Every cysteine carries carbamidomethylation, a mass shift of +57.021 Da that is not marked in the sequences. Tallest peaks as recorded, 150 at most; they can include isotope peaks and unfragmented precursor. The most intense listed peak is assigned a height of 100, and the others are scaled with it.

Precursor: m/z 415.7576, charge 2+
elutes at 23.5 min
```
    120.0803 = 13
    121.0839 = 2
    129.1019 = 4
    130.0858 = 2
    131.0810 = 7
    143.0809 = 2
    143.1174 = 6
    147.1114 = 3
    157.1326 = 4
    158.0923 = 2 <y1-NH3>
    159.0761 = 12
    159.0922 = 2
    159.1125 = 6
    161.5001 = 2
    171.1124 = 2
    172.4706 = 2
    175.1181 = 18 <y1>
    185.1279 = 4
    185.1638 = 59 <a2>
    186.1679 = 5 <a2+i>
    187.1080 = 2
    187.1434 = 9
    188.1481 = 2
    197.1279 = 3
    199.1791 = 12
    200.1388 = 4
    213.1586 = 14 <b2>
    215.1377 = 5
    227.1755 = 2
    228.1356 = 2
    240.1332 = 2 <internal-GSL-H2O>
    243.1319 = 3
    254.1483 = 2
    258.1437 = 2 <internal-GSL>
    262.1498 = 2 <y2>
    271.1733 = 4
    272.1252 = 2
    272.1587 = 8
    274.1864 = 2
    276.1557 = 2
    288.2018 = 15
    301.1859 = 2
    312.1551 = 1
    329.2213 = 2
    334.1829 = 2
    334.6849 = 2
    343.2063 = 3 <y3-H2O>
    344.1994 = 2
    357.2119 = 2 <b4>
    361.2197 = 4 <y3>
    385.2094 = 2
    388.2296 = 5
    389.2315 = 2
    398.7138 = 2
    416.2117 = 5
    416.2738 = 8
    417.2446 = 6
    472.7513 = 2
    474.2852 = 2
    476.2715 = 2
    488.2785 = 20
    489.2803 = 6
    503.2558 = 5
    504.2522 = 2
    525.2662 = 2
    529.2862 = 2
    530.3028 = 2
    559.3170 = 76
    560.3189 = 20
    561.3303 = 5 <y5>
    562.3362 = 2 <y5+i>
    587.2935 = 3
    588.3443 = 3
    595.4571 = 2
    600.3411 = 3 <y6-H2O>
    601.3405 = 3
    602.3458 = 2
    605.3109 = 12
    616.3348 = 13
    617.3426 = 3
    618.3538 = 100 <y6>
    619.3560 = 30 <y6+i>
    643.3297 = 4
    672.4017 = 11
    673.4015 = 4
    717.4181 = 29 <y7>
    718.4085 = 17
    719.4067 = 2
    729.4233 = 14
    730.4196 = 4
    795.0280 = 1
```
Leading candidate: IVGSLVSR
Confidence in the match: 0.99
PTMs: none
Chemical formula: C36H67N11O11
Monoisotopic mass: 829.5022 Da
Mass error: -1.8 ppm
Order not fixed by the main ion series: none

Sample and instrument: The sample was taken from Caenorhabditis elegans. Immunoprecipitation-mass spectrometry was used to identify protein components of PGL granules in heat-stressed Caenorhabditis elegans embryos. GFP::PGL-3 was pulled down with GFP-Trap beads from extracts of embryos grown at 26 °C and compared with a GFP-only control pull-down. Conditions of this sample: material: embryos; treatment: heat stress (26 °C); extract: GFP-Trap immunoprecipitation. The digesting enzyme was trypsin. Instrument: Orbitrap Exploris 480; fragmentation: HCD.